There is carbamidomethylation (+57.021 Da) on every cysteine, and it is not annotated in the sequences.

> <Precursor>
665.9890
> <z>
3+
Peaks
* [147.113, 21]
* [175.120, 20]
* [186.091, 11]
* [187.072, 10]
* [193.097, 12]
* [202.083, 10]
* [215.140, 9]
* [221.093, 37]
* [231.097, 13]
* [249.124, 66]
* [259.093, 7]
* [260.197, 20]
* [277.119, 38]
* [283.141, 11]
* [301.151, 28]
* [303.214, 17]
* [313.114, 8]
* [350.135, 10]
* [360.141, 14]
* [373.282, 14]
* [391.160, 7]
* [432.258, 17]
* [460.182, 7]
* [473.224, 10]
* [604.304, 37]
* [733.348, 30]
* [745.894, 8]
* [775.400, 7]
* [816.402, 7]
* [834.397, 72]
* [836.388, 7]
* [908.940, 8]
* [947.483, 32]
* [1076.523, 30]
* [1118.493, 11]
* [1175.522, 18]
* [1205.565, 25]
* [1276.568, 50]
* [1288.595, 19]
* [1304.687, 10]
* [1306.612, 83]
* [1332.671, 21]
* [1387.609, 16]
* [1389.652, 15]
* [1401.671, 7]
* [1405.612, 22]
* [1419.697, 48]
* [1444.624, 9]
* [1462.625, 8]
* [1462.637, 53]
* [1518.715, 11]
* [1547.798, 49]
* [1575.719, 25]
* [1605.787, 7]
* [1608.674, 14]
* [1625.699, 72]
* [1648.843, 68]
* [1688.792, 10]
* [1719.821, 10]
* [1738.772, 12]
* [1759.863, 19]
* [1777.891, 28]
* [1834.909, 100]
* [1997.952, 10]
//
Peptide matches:
* FENSVITEEITEGDEKR (99%)
Matched intensity: 41%
Bonds covered: 13 of 16
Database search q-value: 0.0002
Source protein: Biotin carboxylase (SMACR_09567, A0A8S8ZG96)
Protein positions: 1694-1710
Species: Sordaria macrospora
Neutral mass: 1994.945 Da
Peaks accounted for: y1 +R = 175.120, y2 +K = 303.214, y3 +E = 432.258, y5 +GD = 604.304, y6 +E = 733.348, y7 +T = 834.397, y8 +I = 947.483, y9 +E = 1076.523, y10 +E = 1205.565, y11 +T = 1306.612, y12 +I = 1419.697, y14 +SV = 1605.787, b2 +FE = 277.119, b3 +N = 391.160, y11-H2O = 1288.595, b4-H2O = 460.182, a2 = 249.124, int NSV-H2O = 283.141, int NSV = 301.151, int TEE = 360.141, int ITEE = 473.224

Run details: Sample organism: Sordaria macrospora. Experimental condition: material: mycelium; medium: Sordaria Westergaard's medium with 50 nM biotin and 40 mg/L arginine; time: 4 days growth; treatment: biotin boost 10 µM, 30 min; extract: biotin affinity purification (Strep-Tactin). Proteins were subjected to digestion with trypsin. The mass spectrometer was Q Exactive HF. The peak lists were processed by MaxQuant, which moves fragments of known charge to their 1+ m/z.